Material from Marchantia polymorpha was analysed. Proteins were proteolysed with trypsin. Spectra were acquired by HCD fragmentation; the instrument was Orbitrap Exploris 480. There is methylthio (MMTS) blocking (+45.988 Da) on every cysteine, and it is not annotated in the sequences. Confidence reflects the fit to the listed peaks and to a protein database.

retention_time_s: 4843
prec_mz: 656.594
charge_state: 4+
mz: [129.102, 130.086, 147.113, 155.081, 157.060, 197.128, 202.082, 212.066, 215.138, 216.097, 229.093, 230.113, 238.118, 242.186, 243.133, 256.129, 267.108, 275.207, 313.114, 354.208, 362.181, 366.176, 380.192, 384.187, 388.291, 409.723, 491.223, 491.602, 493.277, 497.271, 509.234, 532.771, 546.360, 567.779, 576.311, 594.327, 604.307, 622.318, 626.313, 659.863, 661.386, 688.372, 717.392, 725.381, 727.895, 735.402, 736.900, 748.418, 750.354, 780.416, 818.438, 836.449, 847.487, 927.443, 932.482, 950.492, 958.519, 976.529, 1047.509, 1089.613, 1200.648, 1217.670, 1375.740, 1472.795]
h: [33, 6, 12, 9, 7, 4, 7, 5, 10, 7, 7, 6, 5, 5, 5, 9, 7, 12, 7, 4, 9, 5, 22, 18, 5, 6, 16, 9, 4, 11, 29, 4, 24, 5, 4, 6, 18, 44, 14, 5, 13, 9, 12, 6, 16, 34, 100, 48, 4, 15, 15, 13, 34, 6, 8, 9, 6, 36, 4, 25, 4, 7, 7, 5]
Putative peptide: ELHELLTNNSPGTQLEVSDGTLKK (secure)
Theoretical neutral mass: 2622.3501 Da | Intensity explained: 94% | Bonds covered: 21 of 23 | Organism: Marchantia polymorpha | Neutral mass: 2622.347 Da | Order not shown by the fragments: E1-L2, G20-T21
Matched peaks: y_1-H2O+ = 129.10 | y_1-NH3+ = 130.09 | y_1+ = 147.11 | internal PG = 155.08 | internal NS = 202.08 | a_2+ = 215.14 | internal TN = 216.10 | internal NN = 229.09 | internal TQ = 230.11 | internal PGT-H2O = 238.12 | internal LK = 242.19 | b_2+ = 243.13 | internal PGT = 256.13 | internal HE = 267.11 | y_2+ = 275.21 | b_3-H2O+ = 362.18 | b_3+ = 380.19 | internal PGTQ = 384.19 | y_3+ = 388.29 | b_7-H2O++ = 409.72 | b_4-H2O+ = 491.22 | y_14+++ = 491.60 | internal LHEL = 493.28 | internal PGTQL = 497.27 | b_4+ = 509.23 | b_9++ = 532.77 | y_5+ = 546.36 | b_10-NH3++ = 567.78 | a_5+ = 594.33 | b_5-H2O+ = 604.31 | b_5+ = 622.32 | internal PGTQLE = 626.31 | y_12++ = 659.86 | y_6+ = 661.39 | y_13++ = 688.37 | b_6-H2O+ = 717.39 | y_14-H2O++ = 727.90 | b_6+ = 735.40 | y_14++ = 736.90 | y_7+ = 748.42 | y_15++ = 780.42 | b_7-H2O+ = 818.44 | b_7+ = 836.45 | y_8+ = 847.49 | b_8-H2O+ = 932.48 | b_8+ = 950.49 | y_9-H2O+ = 958.52 | y_9+ = 976.53 | b_9-NH3+ = 1047.51 | y_10+ = 1089.61 | y_11-NH3+ = 1200.65 | y_11+ = 1217.67 | y_13+ = 1375.74 | y_14+ = 1472.80